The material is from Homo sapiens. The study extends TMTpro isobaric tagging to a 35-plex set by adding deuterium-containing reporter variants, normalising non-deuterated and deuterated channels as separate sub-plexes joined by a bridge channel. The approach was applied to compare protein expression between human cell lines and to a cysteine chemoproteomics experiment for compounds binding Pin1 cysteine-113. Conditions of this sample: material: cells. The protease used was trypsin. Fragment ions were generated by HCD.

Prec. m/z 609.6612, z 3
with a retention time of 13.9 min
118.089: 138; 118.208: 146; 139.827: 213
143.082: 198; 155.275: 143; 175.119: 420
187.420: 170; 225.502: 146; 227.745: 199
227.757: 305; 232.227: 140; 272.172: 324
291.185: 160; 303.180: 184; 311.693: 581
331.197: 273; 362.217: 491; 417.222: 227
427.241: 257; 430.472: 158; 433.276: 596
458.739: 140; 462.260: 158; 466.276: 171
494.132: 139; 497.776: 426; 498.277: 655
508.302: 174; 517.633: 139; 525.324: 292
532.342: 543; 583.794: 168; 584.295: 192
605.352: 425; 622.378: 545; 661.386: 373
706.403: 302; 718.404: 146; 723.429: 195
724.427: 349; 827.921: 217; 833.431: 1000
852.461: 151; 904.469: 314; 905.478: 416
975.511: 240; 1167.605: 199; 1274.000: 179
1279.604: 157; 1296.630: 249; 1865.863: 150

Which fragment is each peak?
143.082 internal-AA | 175.119 y1+ | 272.172 y2+ | 303.180 y5-NH3++ | 311.693 y5++ | 362.217 y6++ | 433.276 b1+ | 462.260 y8++ | 497.776 y9++ | 508.302 y4-NH3+ | 525.324 y4+ | 532.342 b2+ | 583.794 y11++ | 584.295 y11++ iso1 | 605.352 y5-NH3+ | 622.378 y5+ | 661.386 b3+ | 706.403 y6-NH3+ | 718.404 b4+ | 723.429 y6+ | 833.431 b5+ | 852.461 y7+ | 904.469 b6+ | 975.511 b7+

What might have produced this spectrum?
[TMTpro]-QVEGDAAETPPRPR, almost certain, 99%

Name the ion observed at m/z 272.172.
m/z 272.172: y2+, the last 2 residues (PR), charge 1+.

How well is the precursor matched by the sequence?
The deviation from the calculated m/z of 609.6608 is +0.6 ppm.

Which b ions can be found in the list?
b1, b2, b3, b4, b5, b6 and b7.